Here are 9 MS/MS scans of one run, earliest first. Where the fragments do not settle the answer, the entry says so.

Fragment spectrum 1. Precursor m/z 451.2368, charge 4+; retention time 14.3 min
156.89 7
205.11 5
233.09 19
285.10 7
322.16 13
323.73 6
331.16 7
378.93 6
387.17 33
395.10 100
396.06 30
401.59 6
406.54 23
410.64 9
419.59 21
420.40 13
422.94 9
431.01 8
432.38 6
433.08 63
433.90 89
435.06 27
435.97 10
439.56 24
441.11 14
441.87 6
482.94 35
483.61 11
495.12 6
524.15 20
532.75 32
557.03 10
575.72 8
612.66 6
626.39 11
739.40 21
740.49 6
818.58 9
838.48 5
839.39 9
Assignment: TMGHAGAIVSGSSGTAAAKK [probable, 90%]
Fragment matches: y7^2 = 323.73, y10^2 = 439.56, y11^2 = 482.94, y12^2 = 532.75, b2 = 233.09, b7 = 626.39, b8 = 739.40, b9 = 838.48, a2 = 205.11, y18^3 or y12-NH3^2 = 524.15, b8+i = 740.49

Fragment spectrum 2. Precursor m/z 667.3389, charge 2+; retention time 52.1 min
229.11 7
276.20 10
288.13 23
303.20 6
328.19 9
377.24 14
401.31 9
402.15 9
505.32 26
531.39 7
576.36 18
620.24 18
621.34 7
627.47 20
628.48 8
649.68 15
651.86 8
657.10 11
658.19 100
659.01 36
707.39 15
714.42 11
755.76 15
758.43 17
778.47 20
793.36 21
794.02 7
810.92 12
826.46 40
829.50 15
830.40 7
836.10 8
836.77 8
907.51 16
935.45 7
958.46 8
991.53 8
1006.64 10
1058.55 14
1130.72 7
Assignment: DIVVEAMAQTTR [probable, 90%]
Fragment matches: y2 = 276.20, y3 = 377.24, y4 = 505.32, y5 = 576.36, y6 = 707.39, y7 = 778.47, y8 = 907.51, y9 = 1006.64, b2 = 229.11, b3 = 328.19, b6 = 627.47, b7 = 758.43, b8 = 829.50, b10 = 1058.55, precursor-H2O^2 = 658.19, b6+i = 628.48, b8+i = 830.40

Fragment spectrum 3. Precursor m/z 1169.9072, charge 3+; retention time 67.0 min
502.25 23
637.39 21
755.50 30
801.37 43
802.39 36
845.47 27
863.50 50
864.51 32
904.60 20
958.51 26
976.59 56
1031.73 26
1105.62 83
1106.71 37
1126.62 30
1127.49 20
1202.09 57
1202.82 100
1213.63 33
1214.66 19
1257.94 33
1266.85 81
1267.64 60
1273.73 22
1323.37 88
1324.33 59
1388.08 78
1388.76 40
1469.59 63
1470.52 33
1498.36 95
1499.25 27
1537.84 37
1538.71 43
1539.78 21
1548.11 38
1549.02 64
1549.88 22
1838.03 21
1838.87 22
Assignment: LAEVTGYEIEPADDLIESSSDNGAYITVHSAIK [probable, 90%]
Fragment matches: y7 = 755.50, y9 = 1031.73, y23^2 = 1202.09, y24^2 = 1266.85, y25^2 = 1323.37, y26^2 = 1388.08, y27^2 = 1469.59, y29^2 = 1548.11, b8 = 863.50, b9 = 976.59, b10 = 1105.62, b8-H2O = 845.47, b9-H2O = 958.51, y12 or b12 = 1273.73, y13 or b13 = 1388.76, b8+i = 864.51, b10+i = 1106.71

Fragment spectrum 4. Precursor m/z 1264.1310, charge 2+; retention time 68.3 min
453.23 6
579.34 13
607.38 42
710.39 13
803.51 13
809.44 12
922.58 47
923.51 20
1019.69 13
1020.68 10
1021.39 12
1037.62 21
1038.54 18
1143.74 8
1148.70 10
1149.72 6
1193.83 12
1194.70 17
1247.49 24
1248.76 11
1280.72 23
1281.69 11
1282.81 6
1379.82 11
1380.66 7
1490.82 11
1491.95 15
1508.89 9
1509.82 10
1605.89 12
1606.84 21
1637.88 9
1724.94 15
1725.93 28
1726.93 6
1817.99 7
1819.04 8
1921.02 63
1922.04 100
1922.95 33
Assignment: LQVEHPVSEEVSGVDLVQEMFR [confident, 99%]
Fragment matches: y5 = 710.39, y6 = 809.44, y7 = 922.58, y8 = 1037.62, y10 = 1193.83, y11 = 1280.72, y12 = 1379.82, y13 = 1508.89, y14 = 1637.88, y15 = 1724.94, y17 = 1921.02, y20^2 = 1143.74, b5 = 607.38, b7 = 803.51, b9 = 1019.69, b10 = 1148.70, b14 = 1490.82, b15 = 1605.89, b17 = 1817.99, a5 = 579.34, y7+i = 923.51, b9+i = 1020.68, b10+i = 1149.72, y11+i = 1281.69, y12+i = 1380.66, y13+i = 1509.82, b17+i = 1819.04

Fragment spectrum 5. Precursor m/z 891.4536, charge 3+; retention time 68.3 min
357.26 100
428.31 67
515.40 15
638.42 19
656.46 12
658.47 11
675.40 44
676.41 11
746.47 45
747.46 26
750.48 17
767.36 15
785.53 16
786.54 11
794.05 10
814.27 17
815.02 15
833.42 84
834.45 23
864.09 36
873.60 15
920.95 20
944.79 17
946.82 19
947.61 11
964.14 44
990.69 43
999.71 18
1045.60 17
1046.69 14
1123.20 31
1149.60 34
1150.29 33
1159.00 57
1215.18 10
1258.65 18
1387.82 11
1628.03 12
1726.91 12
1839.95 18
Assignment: AATIEGLEGDEATGAQIVLSAC[Carbamidomethyl]SAPLK [confident, 99%]
Fragment matches: y4 = 428.31, y5 = 515.40, y6 = 675.40, y7 = 746.47, y8 = 833.42, y10 = 1045.60, y16^2 = 794.05, y19^2 = 944.79, y24^2 = 1215.18, b7 = 656.46, b8 = 785.53, b13 = 1258.65, b14^2 = 658.47, b17^2 = 814.27, b18 = 1726.91, b18^2 = 864.09, b19 = 1839.95, b19^2 = 920.95, b20^2 = 964.14, b21^2 = 999.71, b23^2 = 1123.20, b7-H2O = 638.42, b8-H2O = 767.36, b21-H2O^2 = 990.69, y3 or b4 = 357.26, b24-H2O^2 or y23-H2O^2 = 1149.60, y23^2 or b24^2 = 1159.00, y6+i = 676.41, y7+i = 747.46, b8+i = 786.54, y8+i = 834.45, y10+i = 1046.69

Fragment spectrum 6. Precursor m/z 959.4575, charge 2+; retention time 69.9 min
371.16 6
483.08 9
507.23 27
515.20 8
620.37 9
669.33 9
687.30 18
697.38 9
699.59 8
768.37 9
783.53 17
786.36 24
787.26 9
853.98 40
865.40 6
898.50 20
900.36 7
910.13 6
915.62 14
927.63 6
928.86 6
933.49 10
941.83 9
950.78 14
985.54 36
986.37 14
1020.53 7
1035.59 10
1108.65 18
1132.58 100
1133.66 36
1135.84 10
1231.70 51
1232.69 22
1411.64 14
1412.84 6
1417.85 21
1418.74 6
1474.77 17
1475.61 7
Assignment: VGDATGWVFSDYLSTSGR [confident, 99%]
Fragment matches: y5 = 507.23, y6 = 620.37, y7 = 783.53, y8 = 898.50, y9 = 985.54, y10 = 1132.58, y11 = 1231.70, y12 = 1417.85, y13 = 1474.77, y17^2 = 910.13, b7 = 687.30, b8 = 786.36, b9 = 933.49, b10 = 1020.53, b13 = 1411.64, b6-H2O = 483.08, b7-H2O = 669.33, b8-H2O = 768.37, b9-H2O = 915.62, precursor-H2O^2 = 950.78, b8+i = 787.26, y9+i = 986.37, y10+i = 1133.66, y11+i = 1232.69, y12+i = 1418.74, y13+i = 1475.61

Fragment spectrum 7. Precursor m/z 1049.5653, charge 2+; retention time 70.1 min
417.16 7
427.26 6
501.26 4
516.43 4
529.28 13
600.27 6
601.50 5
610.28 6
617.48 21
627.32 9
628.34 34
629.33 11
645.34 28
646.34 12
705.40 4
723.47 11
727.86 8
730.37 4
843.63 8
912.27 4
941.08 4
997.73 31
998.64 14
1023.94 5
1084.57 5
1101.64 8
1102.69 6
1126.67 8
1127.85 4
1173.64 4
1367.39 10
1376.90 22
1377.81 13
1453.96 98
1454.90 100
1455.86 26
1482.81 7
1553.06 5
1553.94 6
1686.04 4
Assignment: AFGVGNVPTEEPGLITVLER [confident, 99%]
Fragment matches: y3 = 417.16, y4 = 516.43, y5 = 617.48, y6 = 730.37, y9 = 997.73, y10 = 1126.67, y13 = 1453.96, y13^2 = 727.86, y14 = 1553.06, y17^2 = 912.27, b7 = 645.34, b11 = 1101.64, b6-NH3 = 529.28, b7-H2O = 627.32, b11-NH3 = 1084.57, b7-NH3 or y11^2 = 628.34, b7+i = 646.34, y9+i = 998.64, b11+i = 1102.69, y10+i = 1127.85, y13+i = 1454.90, y14+i = 1553.94

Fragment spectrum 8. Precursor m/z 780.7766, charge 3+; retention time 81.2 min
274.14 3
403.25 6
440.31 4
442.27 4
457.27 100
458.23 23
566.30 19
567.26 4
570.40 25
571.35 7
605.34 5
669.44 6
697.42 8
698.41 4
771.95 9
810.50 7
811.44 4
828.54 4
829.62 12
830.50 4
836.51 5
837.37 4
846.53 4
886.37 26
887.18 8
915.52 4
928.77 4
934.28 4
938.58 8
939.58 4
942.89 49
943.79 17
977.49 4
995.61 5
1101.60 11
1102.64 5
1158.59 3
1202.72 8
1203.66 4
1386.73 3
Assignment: LRDIGGIIVIDFIDMVLPANR [possible, 60%]
Fragment matches: y4 = 457.27, y5 = 570.40, y6 = 669.44, y8 = 915.52, b15^2 = 836.51, b16^2 = 886.37, b17^2 = 942.89, y4-NH3 = 440.31, y10-NH3 = 1158.59, y12-NH3 = 1386.73, a7 = 697.42, a8 = 810.50, y4+i = 458.23, y5+i = 571.35

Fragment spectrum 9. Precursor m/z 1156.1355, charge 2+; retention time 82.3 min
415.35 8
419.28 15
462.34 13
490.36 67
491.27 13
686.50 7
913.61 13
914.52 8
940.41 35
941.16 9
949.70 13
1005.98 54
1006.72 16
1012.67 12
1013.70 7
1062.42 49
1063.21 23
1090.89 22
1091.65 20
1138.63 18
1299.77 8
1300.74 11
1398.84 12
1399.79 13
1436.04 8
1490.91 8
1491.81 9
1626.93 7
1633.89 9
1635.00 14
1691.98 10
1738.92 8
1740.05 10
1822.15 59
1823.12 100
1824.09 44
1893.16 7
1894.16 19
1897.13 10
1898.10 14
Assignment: AAYLAPPNTEDGVVQVLSALLGL [probable, 90%]
Fragment matches: y4 = 415.35, y7 = 686.50, y9 = 913.61, y10 = 1012.67, y18 = 1822.15, y19 = 1893.16, b4 = 419.28, b5 = 490.36, b13 = 1299.77, b14 = 1398.84, b17 = 1738.92, b19 = 1897.13, a5 = 462.34, b5+i = 491.27, y9+i = 914.52, y10+i = 1013.70, b14+i = 1399.79, b19+i = 1898.10

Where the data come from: Sample: Cutibacterium granulosum DSM 20700. The digest was prepared with trypsin. Mass spectrometer: Orbitrap Fusion Lumos. Fragmentation method: CID. Fragment masses are of low resolution, good to about 0.5 m/z.